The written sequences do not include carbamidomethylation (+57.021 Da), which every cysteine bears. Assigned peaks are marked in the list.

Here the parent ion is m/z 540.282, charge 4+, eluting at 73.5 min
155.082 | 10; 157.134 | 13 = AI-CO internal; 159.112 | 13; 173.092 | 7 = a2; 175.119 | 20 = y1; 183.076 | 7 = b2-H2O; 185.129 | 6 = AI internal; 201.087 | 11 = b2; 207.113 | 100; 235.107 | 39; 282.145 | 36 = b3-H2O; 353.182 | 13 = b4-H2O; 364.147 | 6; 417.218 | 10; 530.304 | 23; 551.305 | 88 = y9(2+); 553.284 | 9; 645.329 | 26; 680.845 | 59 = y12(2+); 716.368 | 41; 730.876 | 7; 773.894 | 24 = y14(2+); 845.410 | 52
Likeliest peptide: EAVAIQSVSGDPSKRDETIR
Confidence in the match: 0.90
PTMs: none
Chemical formula: C89H152N28O34
Intensity explained: 46%
Cleavages seen: 5 of 19
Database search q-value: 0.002
Stretches of unproven order: E1-A2, V3-Q6, S7-V8, S9-D11, P12-I19
Further peaks fit a co-eluting peptide: SFEADINQR (2+), giving b2 235.107, y3 417.218, y4 530.304, y5 645.329, y6 716.368, y7 845.410

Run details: The specimen is from Caenorhabditis elegans. Sample details: material: whole animals, neuronal proteins labelled by TurboID; genotype: pkc-1(nj3) loss of function; pan-neuronal TurboID; time: young adult; extract: streptavidin-enriched proteins, total peptides. Proteins were digested with trypsin. Measured on Q Exactive HF (HCD).